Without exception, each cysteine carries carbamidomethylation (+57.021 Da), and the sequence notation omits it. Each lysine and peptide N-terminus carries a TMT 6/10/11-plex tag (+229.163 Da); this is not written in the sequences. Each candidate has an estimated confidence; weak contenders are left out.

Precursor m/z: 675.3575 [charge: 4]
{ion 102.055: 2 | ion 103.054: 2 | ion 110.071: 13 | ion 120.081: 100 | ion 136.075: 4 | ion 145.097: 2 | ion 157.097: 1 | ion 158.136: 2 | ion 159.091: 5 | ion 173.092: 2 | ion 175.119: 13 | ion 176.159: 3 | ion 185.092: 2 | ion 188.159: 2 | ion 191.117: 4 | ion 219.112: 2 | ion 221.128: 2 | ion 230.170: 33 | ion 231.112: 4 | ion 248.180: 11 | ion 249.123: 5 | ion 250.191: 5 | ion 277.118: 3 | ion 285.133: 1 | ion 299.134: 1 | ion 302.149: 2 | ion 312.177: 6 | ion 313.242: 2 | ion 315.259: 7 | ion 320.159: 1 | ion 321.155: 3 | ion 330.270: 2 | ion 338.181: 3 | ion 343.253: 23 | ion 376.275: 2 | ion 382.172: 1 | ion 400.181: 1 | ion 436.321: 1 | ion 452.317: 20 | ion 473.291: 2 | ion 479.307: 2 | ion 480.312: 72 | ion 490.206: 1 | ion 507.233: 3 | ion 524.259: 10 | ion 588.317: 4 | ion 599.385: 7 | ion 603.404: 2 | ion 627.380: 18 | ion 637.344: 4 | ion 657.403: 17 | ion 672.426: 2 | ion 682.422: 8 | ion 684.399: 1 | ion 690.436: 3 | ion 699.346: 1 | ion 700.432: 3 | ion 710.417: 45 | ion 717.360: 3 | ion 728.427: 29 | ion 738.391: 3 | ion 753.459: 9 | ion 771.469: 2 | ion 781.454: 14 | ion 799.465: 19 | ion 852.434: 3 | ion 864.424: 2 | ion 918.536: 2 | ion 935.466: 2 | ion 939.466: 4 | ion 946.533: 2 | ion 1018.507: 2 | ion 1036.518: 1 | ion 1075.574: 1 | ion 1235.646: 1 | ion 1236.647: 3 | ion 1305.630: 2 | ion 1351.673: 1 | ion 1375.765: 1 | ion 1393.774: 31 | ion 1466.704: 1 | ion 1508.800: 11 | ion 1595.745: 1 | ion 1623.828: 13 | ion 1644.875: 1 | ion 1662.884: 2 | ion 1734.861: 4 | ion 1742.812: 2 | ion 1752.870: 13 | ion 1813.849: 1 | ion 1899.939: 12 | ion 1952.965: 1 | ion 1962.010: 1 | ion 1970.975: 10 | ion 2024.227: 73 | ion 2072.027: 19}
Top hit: IHFTAFEDDKPSNTIWYR
Match confidence: 99%
Calculated mass: 2697.3957 Da
Share of listed intensity explained: 79%
Bond coverage: 17 of 17
Taxon: Nematostella vectensis
Precursor neutral mass: 2697.401 Da
Residues the ladder does not order: none
What each peak is: 102.06: immonium E, 110.07: immonium H, 120.08: immonium F, 136.08: immonium Y, 145.10: internal TA-CO, 157.10: internal PS-CO, 159.09: immonium W, 173.09: internal TA, 175.12: y1+, 185.09: internal PS, 191.12: internal AF-CO, 219.11: internal AF, 221.13: internal FT-CO, 230.17: tag ion, 231.11: internal FT-H2O, 249.12: internal FT, 277.12: internal FE, 285.13: internal HF, 299.13: internal PSN, 302.15: internal FTA-H2O, 315.26: a1+, 320.16: internal FTA, 321.16: y2-NH3+, 338.18: y2+, 343.25: b1+, 400.18: internal PSNT, 452.32: a2+, 473.29: internal DK, 480.31: b2+, 507.23: y3-NH3+, 524.26: y3+, 588.32: internal DDK, 599.39: a3+, 627.38: b3+, 637.34: y4+, 699.35: internal PSNTIW, 700.43: a4+, 710.42: b4-H2O+, 717.36: internal EDDK, 728.43: b4+, 738.39: y5+, 771.47: a5+, 781.45: b5-H2O+, 799.47: b5+, 852.43: y6+, 918.54: a6+, 939.47: y7+, 946.53: b6+, 1018.51: y8-H2O+, 1036.52: y8+, 1075.57: b7+, 1305.63: b9+, 1375.77: y9-H2O+, 1393.77: y9+, 1508.80: y10+, 1623.83: y11+, 1644.88: b10-H2O+, 1662.88: b10+, 1734.86: y12-H2O+, 1752.87: y12+, 1899.94: y13+, 1952.97: y14-H2O+, 1970.98: y14+, 2072.03: y15+

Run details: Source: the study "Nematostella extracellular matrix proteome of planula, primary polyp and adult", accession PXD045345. Material from Nematostella vectensis was analysed. The digestion used trypsin. Instrument used: Q Exactive.